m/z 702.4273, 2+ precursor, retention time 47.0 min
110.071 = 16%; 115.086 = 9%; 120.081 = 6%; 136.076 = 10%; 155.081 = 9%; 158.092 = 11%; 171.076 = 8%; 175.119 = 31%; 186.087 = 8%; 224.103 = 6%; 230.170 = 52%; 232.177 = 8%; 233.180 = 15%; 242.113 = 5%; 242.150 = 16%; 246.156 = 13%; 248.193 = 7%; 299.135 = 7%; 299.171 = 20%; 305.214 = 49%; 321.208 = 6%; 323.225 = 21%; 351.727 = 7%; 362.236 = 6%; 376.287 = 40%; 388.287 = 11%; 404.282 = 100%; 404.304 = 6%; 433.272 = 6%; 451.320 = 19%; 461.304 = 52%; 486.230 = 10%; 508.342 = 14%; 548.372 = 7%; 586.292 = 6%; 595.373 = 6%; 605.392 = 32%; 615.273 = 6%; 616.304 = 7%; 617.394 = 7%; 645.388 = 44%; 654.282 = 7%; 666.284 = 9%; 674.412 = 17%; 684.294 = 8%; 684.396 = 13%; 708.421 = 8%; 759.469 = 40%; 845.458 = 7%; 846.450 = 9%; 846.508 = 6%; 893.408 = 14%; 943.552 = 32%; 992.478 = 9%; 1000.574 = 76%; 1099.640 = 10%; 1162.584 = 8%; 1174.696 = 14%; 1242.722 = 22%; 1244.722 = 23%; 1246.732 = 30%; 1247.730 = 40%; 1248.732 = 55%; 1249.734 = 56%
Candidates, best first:
- (tmtpro)-VGPSGPPGK(tmtpro), very high
Precursor error: -2.1 ppm
Intensity explained: 44%
Bonds covered: 7 of 8
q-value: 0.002
Organism: Homo sapiens
Measured neutral mass: 1402.840 Da
Cleavage: one end was not made by the enzyme
Interpreted peaks: 451.320: y1, 508.342: y2, 605.392: y3, 351.727: y4++, 759.469: y5, 943.552: y7, 1000.574: y8, 404.282: b1, 461.304: b2, 645.388: b4, 684.396: b5-H2O, 376.287: a1, 617.394: a4, 224.103: internal GPS-H2O, 242.113: internal GPS, 299.135: internal GPSG, 305.214: cleaved tag

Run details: Taxon: Homo sapiens. The digesting enzyme was trypsin. Peptides were fragmented with HCD and the spectra were recorded on Orbitrap Exploris 480.